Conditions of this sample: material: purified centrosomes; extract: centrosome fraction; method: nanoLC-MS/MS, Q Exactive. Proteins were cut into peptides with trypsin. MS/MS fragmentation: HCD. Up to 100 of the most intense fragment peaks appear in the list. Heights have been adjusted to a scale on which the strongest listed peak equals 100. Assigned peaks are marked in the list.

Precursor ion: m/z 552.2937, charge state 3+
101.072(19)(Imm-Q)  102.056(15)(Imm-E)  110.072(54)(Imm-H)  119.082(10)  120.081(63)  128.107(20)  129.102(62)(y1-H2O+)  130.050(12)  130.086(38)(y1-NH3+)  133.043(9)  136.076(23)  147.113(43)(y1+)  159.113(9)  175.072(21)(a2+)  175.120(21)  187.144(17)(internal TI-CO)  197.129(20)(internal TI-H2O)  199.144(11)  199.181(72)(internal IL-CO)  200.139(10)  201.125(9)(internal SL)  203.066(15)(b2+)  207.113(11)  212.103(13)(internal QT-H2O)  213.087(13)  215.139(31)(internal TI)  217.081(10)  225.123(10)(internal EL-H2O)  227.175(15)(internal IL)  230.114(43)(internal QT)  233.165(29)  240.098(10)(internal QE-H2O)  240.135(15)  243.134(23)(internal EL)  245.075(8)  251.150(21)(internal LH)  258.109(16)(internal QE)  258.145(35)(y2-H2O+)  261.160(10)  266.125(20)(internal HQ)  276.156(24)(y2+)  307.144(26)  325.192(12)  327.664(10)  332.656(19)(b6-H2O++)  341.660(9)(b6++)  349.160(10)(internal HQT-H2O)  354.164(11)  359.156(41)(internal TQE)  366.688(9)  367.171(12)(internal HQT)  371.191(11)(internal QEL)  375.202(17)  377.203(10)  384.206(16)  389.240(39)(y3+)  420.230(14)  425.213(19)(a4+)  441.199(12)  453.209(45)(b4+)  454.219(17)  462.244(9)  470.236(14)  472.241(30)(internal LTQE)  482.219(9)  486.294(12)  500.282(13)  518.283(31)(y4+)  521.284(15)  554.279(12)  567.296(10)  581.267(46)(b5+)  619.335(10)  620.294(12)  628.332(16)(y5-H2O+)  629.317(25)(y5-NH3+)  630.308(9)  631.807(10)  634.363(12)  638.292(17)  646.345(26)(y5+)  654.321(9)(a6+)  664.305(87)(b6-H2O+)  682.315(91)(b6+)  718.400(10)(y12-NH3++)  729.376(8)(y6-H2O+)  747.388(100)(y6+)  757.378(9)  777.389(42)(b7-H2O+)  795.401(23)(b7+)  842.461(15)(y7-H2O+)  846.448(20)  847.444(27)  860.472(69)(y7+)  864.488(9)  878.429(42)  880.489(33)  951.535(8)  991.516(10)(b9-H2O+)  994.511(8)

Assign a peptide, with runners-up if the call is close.
DSLHQTILTQELEK
Match probability: 99%